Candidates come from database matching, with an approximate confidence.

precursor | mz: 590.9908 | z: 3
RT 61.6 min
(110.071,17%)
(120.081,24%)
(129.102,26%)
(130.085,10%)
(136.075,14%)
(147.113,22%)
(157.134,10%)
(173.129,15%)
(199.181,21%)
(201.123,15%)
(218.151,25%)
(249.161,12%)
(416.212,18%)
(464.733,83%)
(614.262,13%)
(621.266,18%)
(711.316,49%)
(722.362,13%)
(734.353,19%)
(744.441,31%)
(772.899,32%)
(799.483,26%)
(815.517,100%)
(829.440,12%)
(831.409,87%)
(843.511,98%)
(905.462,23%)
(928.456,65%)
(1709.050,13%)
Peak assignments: {"y1": 147.113, "y2": 218.151, "y5": 621.266, "y6": 734.353, "y7": 831.409, "y8": 928.456, "y8^2+": 464.733, "y13^2+": 772.899, "y14^2+": 829.440, "b6": 744.441, "b7": 843.511, "y1-H2O": 129.102, "y1-NH3": 130.085, "y2-NH3": 201.123, "a2": 199.181, "a7": 815.517, "int. PLC(+57.02)QD": 614.262, "int. PPLC(+57.02)QD": 711.316, "Imm-Y": 136.075}
Proposed sequence: LLYRPTVPPLC(+57.02)QDAK
Confidence in the match: near certain, 99%
PTMs: carbamidomethylation on C11
Theoretical neutral mass: 1769.9498 Da
Precursor error: +0.4 ppm
Matched intensity: 81%
From protein: Probable ATP-dependent 6-phosphofructokinase (TGME49_240890, A0A125YZ29)
Taxon: Toxoplasma gondii

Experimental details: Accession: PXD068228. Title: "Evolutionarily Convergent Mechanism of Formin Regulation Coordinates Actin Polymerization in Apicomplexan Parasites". The sample was sourced from Toxoplasma gondii ME49. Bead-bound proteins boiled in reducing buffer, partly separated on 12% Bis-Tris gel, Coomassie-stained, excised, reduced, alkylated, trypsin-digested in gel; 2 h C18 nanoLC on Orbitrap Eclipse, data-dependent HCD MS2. Experimental condition: strain: ME49; extract: in-gel tryptic digest. Protease: trypsin. Which instrument? Orbitrap Eclipse.